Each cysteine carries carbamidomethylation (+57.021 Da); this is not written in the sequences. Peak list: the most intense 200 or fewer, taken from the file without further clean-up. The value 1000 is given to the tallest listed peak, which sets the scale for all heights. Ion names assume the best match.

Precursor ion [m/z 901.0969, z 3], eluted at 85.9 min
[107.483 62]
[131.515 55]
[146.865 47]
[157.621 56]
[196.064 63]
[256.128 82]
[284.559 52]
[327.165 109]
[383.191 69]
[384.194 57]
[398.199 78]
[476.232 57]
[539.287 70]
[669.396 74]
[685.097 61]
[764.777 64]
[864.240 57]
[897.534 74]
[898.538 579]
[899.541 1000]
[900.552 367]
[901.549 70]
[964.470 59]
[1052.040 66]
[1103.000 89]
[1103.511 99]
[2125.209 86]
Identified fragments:
mz,ion
256.128,b3
327.165,b4
398.199,b5
1103.000,y23²⁺
Rank 1: (+42.01)-AAAAAVGPGLGSGPGDSPEGPEADAPERR [60%]
Precursor neutral mass: 2700.269 Da

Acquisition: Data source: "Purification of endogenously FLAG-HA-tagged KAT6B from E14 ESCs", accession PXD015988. Sample source (organism): Mus musculus. The digest was prepared with trypsin. Spectra were recorded on Orbitrap Fusion Lumos using HCD fragmentation.